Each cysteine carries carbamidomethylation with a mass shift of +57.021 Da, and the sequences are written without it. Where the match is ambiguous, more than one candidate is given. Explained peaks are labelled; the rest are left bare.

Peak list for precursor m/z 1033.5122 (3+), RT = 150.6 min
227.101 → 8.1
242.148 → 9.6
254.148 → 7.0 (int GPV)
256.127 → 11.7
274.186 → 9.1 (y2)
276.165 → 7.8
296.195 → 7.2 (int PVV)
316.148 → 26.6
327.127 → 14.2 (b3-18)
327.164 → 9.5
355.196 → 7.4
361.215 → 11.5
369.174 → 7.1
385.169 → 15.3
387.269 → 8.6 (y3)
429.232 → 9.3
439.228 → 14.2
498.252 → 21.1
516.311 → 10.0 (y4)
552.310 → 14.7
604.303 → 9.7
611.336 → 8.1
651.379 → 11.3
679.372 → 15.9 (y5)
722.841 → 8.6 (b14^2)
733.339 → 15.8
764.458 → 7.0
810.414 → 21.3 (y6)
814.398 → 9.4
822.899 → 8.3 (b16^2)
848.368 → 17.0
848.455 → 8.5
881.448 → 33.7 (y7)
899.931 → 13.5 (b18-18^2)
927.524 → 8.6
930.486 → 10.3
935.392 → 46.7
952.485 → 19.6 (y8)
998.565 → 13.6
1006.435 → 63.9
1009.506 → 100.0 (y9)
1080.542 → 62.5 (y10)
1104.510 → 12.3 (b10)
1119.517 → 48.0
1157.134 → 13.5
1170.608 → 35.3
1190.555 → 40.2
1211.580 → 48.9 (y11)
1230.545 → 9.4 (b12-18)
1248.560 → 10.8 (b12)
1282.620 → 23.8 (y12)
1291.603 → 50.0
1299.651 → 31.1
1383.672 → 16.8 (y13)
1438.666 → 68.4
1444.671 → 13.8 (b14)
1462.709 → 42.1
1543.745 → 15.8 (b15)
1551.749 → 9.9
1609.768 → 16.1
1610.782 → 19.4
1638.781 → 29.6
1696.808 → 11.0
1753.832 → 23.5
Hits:
1) ESQFGYVHGVSGPVVTATAMAGAAMYELVR	99%
Modified residues: none
Calculated monoisotopic mass: 3097.5001 Da
Share of listed intensity explained: 37%
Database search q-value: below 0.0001
Protein's organism: Sparus aurata
Neutral mass: 3097.515 Da
Residues the ladder does not order: E1-V10, S11-G12, P13-V14, V29-R30
Further peaks fit a co-eluting peptide: SDIISLFTALASDEQDSVR/2 at m/z 1034.02, with b3 at 316.148, y3 at 361.215, b4 at 429.232, y5 at 604.303, y6 at 733.339, y7 at 848.368, y9 at 1006.435, y10 at 1119.517, y11 at 1190.555, y12 at 1291.603, y13 at 1438.666, y14 at 1551.749, y15 at 1638.781

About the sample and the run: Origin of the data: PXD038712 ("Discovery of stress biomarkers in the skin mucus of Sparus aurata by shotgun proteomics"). The sample under study is from Sparus aurata. Enzyme used for proteolysis: trypsin. Measurements were performed with Q Exactive as the instrument.